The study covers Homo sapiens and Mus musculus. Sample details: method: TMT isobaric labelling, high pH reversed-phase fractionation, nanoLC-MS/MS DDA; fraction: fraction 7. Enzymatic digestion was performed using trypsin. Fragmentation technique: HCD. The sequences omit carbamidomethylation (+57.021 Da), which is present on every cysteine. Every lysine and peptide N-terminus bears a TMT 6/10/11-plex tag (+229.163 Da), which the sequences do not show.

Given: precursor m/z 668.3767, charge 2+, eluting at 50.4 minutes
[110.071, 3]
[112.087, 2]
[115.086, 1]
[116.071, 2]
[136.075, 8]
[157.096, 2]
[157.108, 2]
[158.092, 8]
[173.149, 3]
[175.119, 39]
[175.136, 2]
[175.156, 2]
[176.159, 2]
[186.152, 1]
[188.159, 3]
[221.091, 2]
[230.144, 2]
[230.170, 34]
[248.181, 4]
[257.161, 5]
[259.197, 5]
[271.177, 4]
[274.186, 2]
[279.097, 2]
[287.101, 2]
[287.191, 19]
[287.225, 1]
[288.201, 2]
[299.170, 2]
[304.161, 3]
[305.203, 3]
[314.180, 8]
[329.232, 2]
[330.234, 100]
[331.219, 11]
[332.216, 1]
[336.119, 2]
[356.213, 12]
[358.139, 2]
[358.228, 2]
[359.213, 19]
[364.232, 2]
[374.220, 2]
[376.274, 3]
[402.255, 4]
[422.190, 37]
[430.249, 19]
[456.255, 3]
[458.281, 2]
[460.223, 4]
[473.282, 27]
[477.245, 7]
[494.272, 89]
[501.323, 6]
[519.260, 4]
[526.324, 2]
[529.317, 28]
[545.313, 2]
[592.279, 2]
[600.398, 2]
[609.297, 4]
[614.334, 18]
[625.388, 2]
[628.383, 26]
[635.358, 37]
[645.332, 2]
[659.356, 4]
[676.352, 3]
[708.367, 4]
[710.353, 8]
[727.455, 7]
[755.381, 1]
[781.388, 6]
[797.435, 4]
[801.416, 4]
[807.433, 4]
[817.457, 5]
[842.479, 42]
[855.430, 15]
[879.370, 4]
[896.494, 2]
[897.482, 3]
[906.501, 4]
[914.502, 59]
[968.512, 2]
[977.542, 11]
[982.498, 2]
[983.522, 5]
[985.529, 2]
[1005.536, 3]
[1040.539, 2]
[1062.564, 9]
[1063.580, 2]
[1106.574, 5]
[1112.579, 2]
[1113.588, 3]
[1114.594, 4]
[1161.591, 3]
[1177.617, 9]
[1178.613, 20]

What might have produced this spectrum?
EAVVVDYGVR
P(correct): 0.99

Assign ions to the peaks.
112.087 imm(R-NH3) | 136.075 imm(Y) | 157.108 y1-H2O | 158.092 y1-NH3 | 175.119 y1 | 230.170 cleaved tag | 257.161 y2-NH3 | 274.186 y2 | 314.180 y3-NH3 | 331.219 a1 | 336.119 internal DYG | 359.213 b1 | 402.255 a2 | 430.249 b2 | 477.245 y4-NH3 | 494.272 y4 | 501.323 a3 | 529.317 b3 | 592.279 y5-NH3 | 609.297 y5 | 628.383 b4 | 708.367 y6 | 727.455 b5 | 807.433 y7 | 842.479 b6 | 906.501 y8 | 977.542 y9 | 1005.536 b7 | 1062.564 b8